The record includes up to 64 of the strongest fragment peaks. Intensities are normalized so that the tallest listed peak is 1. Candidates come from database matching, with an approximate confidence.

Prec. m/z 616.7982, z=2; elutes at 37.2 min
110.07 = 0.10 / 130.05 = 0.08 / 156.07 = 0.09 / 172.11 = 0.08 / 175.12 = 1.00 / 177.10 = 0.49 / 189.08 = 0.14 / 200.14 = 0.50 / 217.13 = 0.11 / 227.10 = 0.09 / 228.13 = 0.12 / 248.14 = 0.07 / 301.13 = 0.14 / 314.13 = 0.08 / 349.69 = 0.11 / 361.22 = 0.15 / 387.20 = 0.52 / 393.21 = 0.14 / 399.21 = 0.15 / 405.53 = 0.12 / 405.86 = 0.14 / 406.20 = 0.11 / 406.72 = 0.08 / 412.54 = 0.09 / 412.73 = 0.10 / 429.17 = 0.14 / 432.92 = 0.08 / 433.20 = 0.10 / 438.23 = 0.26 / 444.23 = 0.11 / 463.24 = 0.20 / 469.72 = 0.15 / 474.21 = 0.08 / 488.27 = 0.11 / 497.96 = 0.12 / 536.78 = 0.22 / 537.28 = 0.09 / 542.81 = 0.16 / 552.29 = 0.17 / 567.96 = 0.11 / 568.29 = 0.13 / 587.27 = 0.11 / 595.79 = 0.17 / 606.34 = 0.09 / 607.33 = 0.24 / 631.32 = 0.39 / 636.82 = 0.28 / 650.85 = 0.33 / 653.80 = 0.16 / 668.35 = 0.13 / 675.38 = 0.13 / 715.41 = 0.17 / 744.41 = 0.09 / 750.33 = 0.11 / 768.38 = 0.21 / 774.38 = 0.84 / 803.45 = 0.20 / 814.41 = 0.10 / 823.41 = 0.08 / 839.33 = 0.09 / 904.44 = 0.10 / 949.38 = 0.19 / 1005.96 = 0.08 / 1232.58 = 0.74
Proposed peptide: C(+57.02)PYHSNLSVR
Estimated confidence: very likely, 90%
Modified residues: carbamidomethylation on C1 | Chemical formula: C52H81N17O16S | Calculated monoisotopic mass: 1231.5768 Da | Matched intensity: 20% | Backbone bonds with an ion: 5 of 9 | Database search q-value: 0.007 | Protein's organism: Cuniculiplasma divulgatum | Observed mass: 1231.582 Da | Residues whose order the peaks leave open: P2-Y3, S5-L7, S8-V9
Peaks accounted for: [(175.12, "y1"), (1232.58, "parent"), (536.78, "y9++"), (361.22, "y3"), (675.38, "y6"), (110.07, "imm(H)"), (406.72, "y7++")]

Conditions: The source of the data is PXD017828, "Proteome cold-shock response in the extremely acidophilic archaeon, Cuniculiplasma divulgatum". Sample organism: Cuniculiplasma divulgatum. Experimental condition: strain: S5 (JCM 30642T); material: cells; medium: modified DSMZ medium 88. Protease used: trypsin.